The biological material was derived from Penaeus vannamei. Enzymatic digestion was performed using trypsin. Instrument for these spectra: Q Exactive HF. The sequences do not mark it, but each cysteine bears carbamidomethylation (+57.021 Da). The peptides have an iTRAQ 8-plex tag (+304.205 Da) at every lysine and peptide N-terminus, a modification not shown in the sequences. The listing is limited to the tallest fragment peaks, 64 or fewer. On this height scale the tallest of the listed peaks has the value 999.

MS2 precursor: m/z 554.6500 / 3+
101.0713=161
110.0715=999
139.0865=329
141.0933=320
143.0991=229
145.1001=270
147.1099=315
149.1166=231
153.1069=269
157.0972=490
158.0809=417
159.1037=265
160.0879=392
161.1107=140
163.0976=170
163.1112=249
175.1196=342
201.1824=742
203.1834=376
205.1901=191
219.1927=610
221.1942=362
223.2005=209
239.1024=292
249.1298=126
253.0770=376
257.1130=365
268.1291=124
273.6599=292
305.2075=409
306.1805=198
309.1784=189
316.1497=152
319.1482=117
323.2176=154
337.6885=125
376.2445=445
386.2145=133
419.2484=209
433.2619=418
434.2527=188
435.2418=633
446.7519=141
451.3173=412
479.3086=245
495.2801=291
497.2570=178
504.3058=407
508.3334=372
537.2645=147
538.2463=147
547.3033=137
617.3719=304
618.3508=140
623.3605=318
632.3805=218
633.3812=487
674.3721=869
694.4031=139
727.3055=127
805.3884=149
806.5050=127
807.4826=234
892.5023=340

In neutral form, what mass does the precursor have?
1660.928 Da = 3 × (m/z − 1.00728).

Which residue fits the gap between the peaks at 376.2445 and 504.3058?
The gap is 128.0613, which matches glutamine (Q), residue mass 128.0586.

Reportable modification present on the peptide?
No.

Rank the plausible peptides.
AQLHDVNEK
Match probability: 95%
Other contenders: -

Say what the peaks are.
110.07 immonium H; 435.24 b5++; 376.24 b1; 451.32 y1; 504.31 b2; 101.07 immonium Q; 694.40 y3

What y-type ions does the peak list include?
y1 and y3.

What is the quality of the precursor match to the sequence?
Theoretical m/z 554.6525; mass error -4.6 ppm.